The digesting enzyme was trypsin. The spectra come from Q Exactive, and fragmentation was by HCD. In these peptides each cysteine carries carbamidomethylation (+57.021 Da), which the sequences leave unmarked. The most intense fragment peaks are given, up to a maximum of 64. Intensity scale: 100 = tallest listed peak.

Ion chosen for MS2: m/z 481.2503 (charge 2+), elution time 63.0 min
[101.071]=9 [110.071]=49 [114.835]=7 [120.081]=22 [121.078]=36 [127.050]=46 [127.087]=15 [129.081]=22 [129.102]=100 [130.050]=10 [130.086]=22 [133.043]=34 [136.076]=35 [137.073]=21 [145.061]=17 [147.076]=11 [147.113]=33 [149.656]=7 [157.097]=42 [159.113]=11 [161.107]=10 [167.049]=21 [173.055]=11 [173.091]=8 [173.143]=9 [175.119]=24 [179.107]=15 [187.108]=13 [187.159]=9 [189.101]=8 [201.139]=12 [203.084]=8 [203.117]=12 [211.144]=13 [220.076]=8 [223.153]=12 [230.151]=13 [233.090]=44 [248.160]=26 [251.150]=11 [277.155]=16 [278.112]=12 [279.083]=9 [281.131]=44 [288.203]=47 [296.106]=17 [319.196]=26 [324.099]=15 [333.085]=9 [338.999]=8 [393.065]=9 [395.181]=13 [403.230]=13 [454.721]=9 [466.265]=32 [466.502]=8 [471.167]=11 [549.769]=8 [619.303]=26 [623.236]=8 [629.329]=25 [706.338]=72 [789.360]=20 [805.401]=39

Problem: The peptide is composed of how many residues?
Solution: It has 9 residues.

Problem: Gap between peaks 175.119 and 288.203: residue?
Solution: Observed 113.084, residue mass 113.084, matched to leucine or isoleucine (L/I).

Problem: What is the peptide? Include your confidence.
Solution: GVVSSEDLR
ID confidence: almost certain

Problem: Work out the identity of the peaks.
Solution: a2 129.102; b2 157.097; y1 175.119; y2 288.203; y3 403.230; y5 619.303; y6 706.338; y7 805.401

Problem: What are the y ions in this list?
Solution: y1, y2, y3, y5, y6 and y7.

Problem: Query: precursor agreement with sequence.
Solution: m/z calculated: 481.2511. Resulting error: -1.6 ppm.

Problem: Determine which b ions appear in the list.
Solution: b2.